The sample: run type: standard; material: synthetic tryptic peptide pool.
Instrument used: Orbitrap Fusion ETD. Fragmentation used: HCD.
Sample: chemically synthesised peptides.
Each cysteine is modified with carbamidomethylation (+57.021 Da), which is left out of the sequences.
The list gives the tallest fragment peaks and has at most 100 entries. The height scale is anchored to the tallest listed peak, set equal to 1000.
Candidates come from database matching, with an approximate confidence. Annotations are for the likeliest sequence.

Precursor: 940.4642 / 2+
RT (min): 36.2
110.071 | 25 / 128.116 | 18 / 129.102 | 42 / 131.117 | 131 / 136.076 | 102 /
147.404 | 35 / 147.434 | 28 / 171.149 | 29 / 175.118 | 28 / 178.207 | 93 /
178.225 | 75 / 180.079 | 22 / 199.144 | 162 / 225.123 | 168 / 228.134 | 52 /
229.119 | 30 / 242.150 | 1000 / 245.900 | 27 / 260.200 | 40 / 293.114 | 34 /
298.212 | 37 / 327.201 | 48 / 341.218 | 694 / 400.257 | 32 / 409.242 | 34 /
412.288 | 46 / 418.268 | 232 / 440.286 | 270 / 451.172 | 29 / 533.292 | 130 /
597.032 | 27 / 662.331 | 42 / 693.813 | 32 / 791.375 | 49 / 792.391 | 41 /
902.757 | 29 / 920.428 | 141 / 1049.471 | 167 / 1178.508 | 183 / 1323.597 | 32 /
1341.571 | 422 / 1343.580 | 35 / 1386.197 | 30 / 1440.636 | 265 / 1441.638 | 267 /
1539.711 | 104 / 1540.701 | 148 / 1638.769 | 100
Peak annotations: 260.200 is y2 +LK; 418.268 is y4 +GT; 533.292 is y5 +D; 662.331 is y6 +E; 791.375 is y7 +E; 920.428 is y8 +E; 1049.471 is y9 +E; 1178.508 is y10 +E; 1341.571 is y11 +Y; 1440.636 is y12 +V; 1539.711 is y13 +V; 1638.769 is y14 +V; 242.150 is b2 +LQ; 341.218 is b3 +V; 440.286 is b4 +V; 129.102 is y1-18; 400.257 is y4-18; 225.123 is b2-17; 412.288 is a4; 171.149 is internal VV-28; 199.144 is internal VV; 228.134 is internal QV; 293.114 is internal YE; 298.212 is internal VVV; 327.201 is internal QVV; 136.076 is Imm-Y; 792.391 is y7 iso1; 1441.638 is y12 iso1; 1540.701 is y13 iso1
Possible identities: {"LQVVVYEEEEEDGTLK": "99%"}
Modified residues: none
Elemental formula: C82H130N18O32
Calculated monoisotopic mass: 1878.9099 Da
Mass error: +2.1 ppm
Share of listed intensity explained: 87%
Bonds covered: 12 of 15
Neutral mass: 1878.914 Da
Cleavage: one end was not made by the enzyme
Stretches of unproven order: L1-Q2, G13-T14, L15-K16